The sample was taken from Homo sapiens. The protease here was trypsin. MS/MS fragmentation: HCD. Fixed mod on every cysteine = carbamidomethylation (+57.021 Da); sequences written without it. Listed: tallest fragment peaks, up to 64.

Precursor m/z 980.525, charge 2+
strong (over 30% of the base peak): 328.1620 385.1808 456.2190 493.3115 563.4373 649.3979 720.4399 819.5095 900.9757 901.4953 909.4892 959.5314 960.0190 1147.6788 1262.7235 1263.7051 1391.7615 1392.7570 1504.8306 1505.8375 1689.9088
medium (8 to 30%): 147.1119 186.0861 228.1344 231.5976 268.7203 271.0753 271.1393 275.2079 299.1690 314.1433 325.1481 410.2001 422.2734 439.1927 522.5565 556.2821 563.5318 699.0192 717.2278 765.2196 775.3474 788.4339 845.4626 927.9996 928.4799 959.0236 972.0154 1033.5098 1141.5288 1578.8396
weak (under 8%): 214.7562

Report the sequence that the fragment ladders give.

The precursor has m/z 980.525 and charge 2+, which gives a neutral mass of 1959.035 Da.

y series, C-terminal end first, starting from the mass of water plus a proton (19.018):
y1 147.1119: +128.0941 = K
y2 275.2079: +128.0960 = K
y3 422.2734: +147.0655 = F
y4 493.3115: +71.0381 = A
y? 649.3979: +156.0864 = maybe R, or G + V; order not shown
y? 720.4399: +71.0420 = A
y? 819.5095: +99.0696 = V
y? 1147.6788: +328.1693 = a gap, not read here
y? 1262.7235: +115.0447 = D
y? 1391.7615: +129.0380 = E
y? 1504.8306: +113.0691 = L/I
y? 1689.9088: +185.0782 = maybe A + N, or G + Q; order not shown
Step from the final y ion to the whole peptide (MH+): 270.13 = maybe N + R; order not shown

b ladder (N-terminus first), start = proton (1.007):
b2 271.1393: +270.1320 = maybe N + R; order not shown
b3 328.1620: +57.0227 = G
b4 385.1808: +57.0188 = G
b5 456.2190: +71.0382 = A
b? 1141.5288: +685.3098 = a gap, not read here

Combined: [270.1320 Da]GGALED[328.1693 Da]VA[156.0864 Da]AFKK. These steps give only the mass of each gap. Each L may be isoleucine.

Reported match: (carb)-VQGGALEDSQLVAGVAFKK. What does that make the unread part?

270.1320 Da is (carb)-VQ, whose residues add up to 270.133.
328.1693 Da is SQL, whose residues add up to 328.175.
156.0864 Da is GV, whose residues add up to 156.090.
Peptide mass: 1959.043 Da (calculated).

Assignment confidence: 0.99
Annotated peaks: y1 (147.1119) | internal QG (186.0861) | internal VAG (228.1344) | b2 (271.1393) | y2 (275.2079) | internal GGAL (299.1690) | internal QGGA (314.1433) | b3 (328.1620) | b4 (385.1808) | y3 (422.2734) | b5-NH3 (439.1927) | b5 (456.2190) | y4 (493.3115) | y6 (649.3979) | y7 (720.4399) | y15²⁺ (788.4339) | y8 (819.5095) | y17²⁺ (845.4626) | y18-NH3²⁺ (900.9757) | y18²⁺ (909.4892) | prec-NH3²⁺ (972.0154) | b11 (1141.5288) | y11 (1147.6788) | y12 (1262.7235) | y13 (1391.7615) | y13 M+1 (1392.7570) | y14 (1504.8306) | y14 M+1 (1505.8375) | y17 (1689.9088)